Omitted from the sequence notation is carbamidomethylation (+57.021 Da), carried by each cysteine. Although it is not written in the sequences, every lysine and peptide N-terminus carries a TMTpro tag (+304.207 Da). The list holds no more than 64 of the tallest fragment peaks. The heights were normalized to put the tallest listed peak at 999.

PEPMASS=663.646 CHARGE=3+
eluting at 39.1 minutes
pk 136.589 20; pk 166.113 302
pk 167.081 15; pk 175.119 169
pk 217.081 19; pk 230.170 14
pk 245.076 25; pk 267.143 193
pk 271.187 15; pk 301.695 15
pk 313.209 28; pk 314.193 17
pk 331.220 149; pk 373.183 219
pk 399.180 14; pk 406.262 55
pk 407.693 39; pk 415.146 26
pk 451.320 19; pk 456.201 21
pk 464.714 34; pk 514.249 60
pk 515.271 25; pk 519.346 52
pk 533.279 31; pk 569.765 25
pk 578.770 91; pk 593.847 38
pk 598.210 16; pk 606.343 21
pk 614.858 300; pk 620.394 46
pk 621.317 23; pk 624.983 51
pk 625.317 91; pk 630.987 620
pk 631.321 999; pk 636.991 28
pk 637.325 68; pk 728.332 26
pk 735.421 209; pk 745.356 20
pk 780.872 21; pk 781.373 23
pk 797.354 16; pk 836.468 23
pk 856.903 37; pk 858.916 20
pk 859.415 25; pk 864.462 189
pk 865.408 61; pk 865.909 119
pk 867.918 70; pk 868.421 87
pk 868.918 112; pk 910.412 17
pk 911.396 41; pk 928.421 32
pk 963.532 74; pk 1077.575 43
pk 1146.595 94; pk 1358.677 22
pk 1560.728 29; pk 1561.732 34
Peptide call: TLTDEVNS[Phospho]PDSDRR (prob. 0.99)
Modifications: phosphorylation on S8 | Calculated mass: 1987.9173 Da | Backbone bonds with an ion: 11 of 13 | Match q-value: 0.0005 | Protein: SWI/SNF complex subunit SMARCC2 (SMARCC2, Q8TAQ2) | Precursor neutral mass: 1987.916 Da | Residues whose order the peaks leave open: P9-D10, S11-D12
Fragment matches: [(175.119, "y1"), (331.220, "y2"), (166.113, "y2++"), (533.279, "y4"), (267.143, "y4++"), (745.356, "y6"), (373.183, "y6++"), (406.262, "b1"), (519.346, "b2"), (620.394, "b3"), (735.421, "b4"), (864.462, "b5"), (963.532, "b6"), (1077.575, "b7"), (313.209, "y2-H2O"), (314.193, "y2-NH3"), (515.271, "y4-H2O"), (728.332, "y6-NH3"), (407.693, "y7-H3PO4++"), (928.421, "y8-H3PO4"), (464.714, "y8-H3PO4++"), (514.249, "y9-H3PO4++"), (578.770, "y10-H3PO4++"), (1146.595, "b8-H3PO4"), (1358.677, "b10-H3PO4"), (1560.728, "b12-H3PO4"), (858.916, "b13-H3PO4++"), (836.468, "a5"), (630.987, "p-H3PO4+++"), (217.081, "int(TD)"), (245.076, "int(DE)"), (415.146, "int(PDSD)"), (631.321, "p-H3PO4+++ isotope"), (859.415, "b13-H3PO4++ isotope"), (1561.732, "b12-H3PO4 isotope")]

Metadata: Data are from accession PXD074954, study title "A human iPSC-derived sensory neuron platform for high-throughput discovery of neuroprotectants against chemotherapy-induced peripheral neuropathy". The biological source of the sample is Homo sapiens. Recorded for this sample: run type: fraction series; extract: Fe-NTA phosphopeptide enrichment; fraction: 19. The digesting enzyme was trypsin. Setup: Orbitrap Ascend, HCD.